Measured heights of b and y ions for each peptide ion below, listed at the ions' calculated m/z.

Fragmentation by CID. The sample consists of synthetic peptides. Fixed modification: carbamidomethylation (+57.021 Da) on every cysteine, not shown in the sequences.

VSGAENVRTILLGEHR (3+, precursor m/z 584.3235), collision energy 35
187.108|30 = b2
244.129|10 = b3
306.167|20 = y5^2
312.178|50 = y2
315.166|40 = b4
362.709|30 = y6^2
419.251|10 = y7^2
441.220|40 = y3
444.209|10 = b5
457.738|40 = b9^2
469.775|30 = y8^2
498.242|270 = y4
514.280|60 = b10^2
547.825|60 = y9^2
558.252|50 = b6
570.822|110 = b11^2
597.359|40 = y10^2
611.326|150 = y5
627.364|80 = b12^2
654.381|100 = y11^2
655.875|20 = b13^2
657.320|20 = b7
718.902|170 = y12^2
720.396|40 = b14^2
724.410|180 = y6
754.421|110 = y13^2
782.931|1000 = y14^2
788.926|30 = b15^2
813.421|20 = b8
826.447|670 = y15^2
914.469|20 = b9
938.542|10 = y8
1027.553|30 = b10
1140.637|20 = b11

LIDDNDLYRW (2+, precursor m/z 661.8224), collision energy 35
205.097|40 = y1
227.175|150 = b2
342.202|70 = b3
361.198|240 = y2
376.690|10 = y5^2
433.711|10 = y6^2
457.229|80 = b4
524.262|370 = y3
548.738|80 = y8^2
559.777|260 = b9^2
571.272|70 = b5
605.280|80 = y9^2
637.346|170 = y4
686.299|80 = b6
752.373|90 = y5
799.383|80 = b7
866.416|70 = y6
962.447|80 = b8
981.442|140 = y7
1096.469|1000 = y8
1118.548|280 = b9
1209.553|20 = y9

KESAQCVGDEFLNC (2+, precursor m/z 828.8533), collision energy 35
258.145|30 = b2
293.091|280 = y2
345.177|20 = b3
406.175|150 = y3
416.214|70 = b4
544.273|190 = b5
553.244|160 = y4
626.269|60 = b11^2
682.286|170 = y5
704.303|220 = b6
739.833|280 = b13^2
797.313|80 = y6
803.372|1000 = b7
854.335|590 = y7
860.393|110 = b8
953.403|210 = y8
975.420|240 = b9
1104.463|400 = b10
1113.434|300 = y9
1241.493|100 = y10
1251.531|450 = b11
1312.530|40 = y11
1364.615|990 = b12
1399.562|50 = y12
1478.658|210 = b13

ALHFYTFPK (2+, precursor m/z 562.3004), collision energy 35
244.166|60 = y2
322.187|120 = b3
391.234|30 = y3
469.256|60 = b4
470.240|1000 = y7^2
492.282|30 = y4
526.782|50 = y8^2
632.319|20 = b5
655.345|110 = y5
733.367|30 = b6
802.413|300 = y6
880.435|60 = b7
939.472|80 = y7

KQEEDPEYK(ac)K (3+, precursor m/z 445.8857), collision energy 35
147.113|10 = y1
240.644|20 = y3^2
257.161|10 = b2
315.640|110 = b5^2
317.218|30 = y2
353.692|1000 = y5^2
364.167|100 = b6^2
386.203|20 = b3
411.206|40 = y6^2
428.688|380 = b7^2
480.282|400 = y3
510.219|20 = b8^2
515.246|50 = b4
540.248|20 = y8^2
595.272|60 = b9^2
609.324|60 = y4
630.273|540 = b5
706.377|70 = y5
727.326|20 = b6
856.368|10 = b7

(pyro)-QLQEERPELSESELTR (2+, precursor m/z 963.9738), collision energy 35
353.182|70 = b3
389.251|120 = y3
482.225|50 = b4
518.293|20 = y4
580.793|20 = y10^2
605.325|310 = y5
611.267|20 = b5
658.844|300 = y11^2
705.331|20 = b12^2
723.365|720 = y12^2
734.368|50 = y6
767.368|320 = b6
769.852|10 = b13^2
787.886|40 = y13^2
821.400|170 = y7
851.916|30 = y14^2
864.421|20 = b7
934.484|390 = y8
993.464|270 = b8
1063.527|40 = y9
1106.548|120 = b9
1160.579|1000 = y10
1193.580|60 = b10
1322.622|320 = b11
1409.654|50 = b12
1538.697|250 = b13
1651.781|60 = b14
1752.829|60 = b15

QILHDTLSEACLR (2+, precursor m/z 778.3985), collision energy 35
355.234|125 = b3
448.234|188 = y3
475.242|250 = y8^2
492.293|125 = b4
519.271|438 = y4
601.285|812 = y10^2
607.320|188 = b5
648.313|312 = y5
657.827|1000 = y11^2
691.343|250 = b12^2
708.367|125 = b6
714.369|625 = y12^2
735.345|812 = y6
821.452|188 = b7
848.429|312 = y7
949.477|875 = y8
1037.526|125 = b9
1064.504|1000 = y9
1108.563|62 = b10
1201.563|625 = y10
1314.647|250 = y11
1381.678|125 = b12

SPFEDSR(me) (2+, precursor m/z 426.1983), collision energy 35
185.092|210 = b2
189.135|30 = y1
276.167|880 = y2
332.160|180 = b3
334.156|1000 = y5^2
382.682|1000 = y6^2
391.194|520 = y3
461.203|130 = b4
520.236|510 = y4
576.230|590 = b5
663.262|10 = b6
667.305|940 = y5
764.357|20 = y6

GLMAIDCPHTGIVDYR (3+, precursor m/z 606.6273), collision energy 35
302.153|90 = b3
338.182|160 = y2
373.190|160 = b4
480.749|30 = y8^2
486.274|180 = b5
529.275|80 = y9^2
552.278|10 = y4
633.802|20 = b12^2
666.804|900 = y11^2
722.383|50 = y6
723.346|870 = y12^2
740.850|140 = b14^2
758.864|1000 = y13^2
761.332|30 = b7
823.431|10 = y7
824.385|550 = y14^2
995.444|30 = b9

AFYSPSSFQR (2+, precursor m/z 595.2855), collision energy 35
219.113|130 = b2
303.178|20 = y2
361.185|190 = y6^2
382.176|170 = b3
404.701|30 = y7^2
450.246|30 = y3
469.208|390 = b4
486.233|540 = y8^2
537.278|40 = y4
559.767|30 = y9^2
566.261|20 = b5
624.310|40 = y5
653.293|20 = b6
721.363|1000 = y6
740.325|20 = b7
808.395|650 = y7
887.393|20 = b8
971.458|490 = y8
1015.452|40 = b9

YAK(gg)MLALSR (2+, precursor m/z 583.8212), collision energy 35
175.119|30 = y1
235.108|30 = b2
262.151|210 = y2
280.182|10 = y5^2
375.235|240 = y3
446.272|430 = y4
453.249|20 = b7^2
466.771|1000 = y7^2
477.246|650 = b3
496.765|20 = b8^2
502.289|210 = y8^2
559.356|450 = y5
608.286|190 = b4
690.397|800 = y6
721.370|240 = b5
792.407|160 = b6
905.491|200 = b7
932.535|180 = y7
992.523|50 = b8
1003.572|20 = y8